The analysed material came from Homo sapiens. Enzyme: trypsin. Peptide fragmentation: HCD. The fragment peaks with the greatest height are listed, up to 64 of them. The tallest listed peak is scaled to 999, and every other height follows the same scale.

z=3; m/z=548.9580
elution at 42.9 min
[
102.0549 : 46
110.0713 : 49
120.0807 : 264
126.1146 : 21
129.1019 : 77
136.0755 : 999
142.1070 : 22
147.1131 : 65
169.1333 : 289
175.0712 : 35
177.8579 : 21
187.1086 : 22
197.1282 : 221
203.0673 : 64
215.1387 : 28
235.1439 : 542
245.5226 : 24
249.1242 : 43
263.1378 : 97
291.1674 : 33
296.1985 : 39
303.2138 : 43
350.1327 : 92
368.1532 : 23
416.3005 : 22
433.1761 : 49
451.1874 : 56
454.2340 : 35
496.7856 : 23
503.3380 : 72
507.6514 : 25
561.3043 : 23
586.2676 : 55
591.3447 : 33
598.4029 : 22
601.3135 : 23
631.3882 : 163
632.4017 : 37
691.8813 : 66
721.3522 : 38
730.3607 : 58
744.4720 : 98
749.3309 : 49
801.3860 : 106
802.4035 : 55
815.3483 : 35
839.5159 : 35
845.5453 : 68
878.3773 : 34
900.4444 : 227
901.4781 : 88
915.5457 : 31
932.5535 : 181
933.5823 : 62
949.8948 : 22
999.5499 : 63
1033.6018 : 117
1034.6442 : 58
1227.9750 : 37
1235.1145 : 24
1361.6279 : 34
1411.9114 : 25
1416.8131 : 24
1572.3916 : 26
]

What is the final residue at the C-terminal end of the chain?
That is lysine (K).

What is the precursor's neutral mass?
1643.852 Da, which is the difference m/z − 1.00728 multiplied by 3.

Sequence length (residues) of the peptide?
14 residues.

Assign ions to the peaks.
147.1131	y1 +K
303.2138	y2 +R
416.3005	y3 +I
631.3882	y5 +QS
744.4720	y6 +L
932.5535	y8 +ST
1033.6018	y9 +T
263.1378	b2 +YV
129.1019	y1-H2O
235.1439	a2
175.0712	SD-CO internal
187.1086	VS internal
197.1282	TL-H2O internal
203.0673	SD internal
215.1387	TL internal
249.1242	FT internal
350.1327	SDF internal
120.0807	F immonium
136.0755	Y immonium

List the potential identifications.
YVSDFTSTLQSIRK
Certainty: very strong, 99%

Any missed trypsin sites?
1 (after R13).

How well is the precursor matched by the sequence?
Error in ppm: +0.2 (calculated m/z 548.9579).